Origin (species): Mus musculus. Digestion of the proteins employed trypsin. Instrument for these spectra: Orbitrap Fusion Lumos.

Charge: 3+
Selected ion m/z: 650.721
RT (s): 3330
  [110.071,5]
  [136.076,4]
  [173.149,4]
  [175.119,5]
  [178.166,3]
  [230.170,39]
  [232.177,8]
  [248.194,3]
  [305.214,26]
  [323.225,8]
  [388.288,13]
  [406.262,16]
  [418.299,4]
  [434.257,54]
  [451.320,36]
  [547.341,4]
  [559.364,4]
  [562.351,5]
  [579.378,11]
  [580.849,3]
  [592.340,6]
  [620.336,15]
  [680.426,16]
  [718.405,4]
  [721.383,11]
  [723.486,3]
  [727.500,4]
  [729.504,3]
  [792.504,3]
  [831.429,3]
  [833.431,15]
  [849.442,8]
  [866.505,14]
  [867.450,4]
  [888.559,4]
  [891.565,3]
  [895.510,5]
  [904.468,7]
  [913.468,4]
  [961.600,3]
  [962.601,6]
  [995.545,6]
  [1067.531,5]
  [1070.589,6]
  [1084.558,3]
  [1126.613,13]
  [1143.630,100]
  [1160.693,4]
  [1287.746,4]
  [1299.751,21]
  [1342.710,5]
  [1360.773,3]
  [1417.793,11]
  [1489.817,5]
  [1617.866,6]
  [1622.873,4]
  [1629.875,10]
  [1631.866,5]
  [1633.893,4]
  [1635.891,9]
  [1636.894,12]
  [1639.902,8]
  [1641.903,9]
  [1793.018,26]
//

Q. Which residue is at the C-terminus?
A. K, that is, lysine.

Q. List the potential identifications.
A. [TMTpro]-ELGNDAYK[TMTpro]K[TMTpro] (prob. 99%)

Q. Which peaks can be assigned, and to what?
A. 136.076 [imm. Y]; 305.214 [tag ion]; 406.262 [a1]; 434.257 [b1]; 451.320 [y1]; 547.341 [b2]; 559.364 [y4++]; 718.405 [b4]; 833.431 [b5]; 904.468 [b6]; 1067.531 [b7]

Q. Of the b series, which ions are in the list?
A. b1, b2, b4, b5, b6 and b7.

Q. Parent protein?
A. Stress-induced-phosphoprotein 1 (Stip1, Q60864), residues 230 to 238.

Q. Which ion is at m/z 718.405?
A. That's b4 at m/z 718.405, in other words the first 4 residues (ELGN), charge 1+.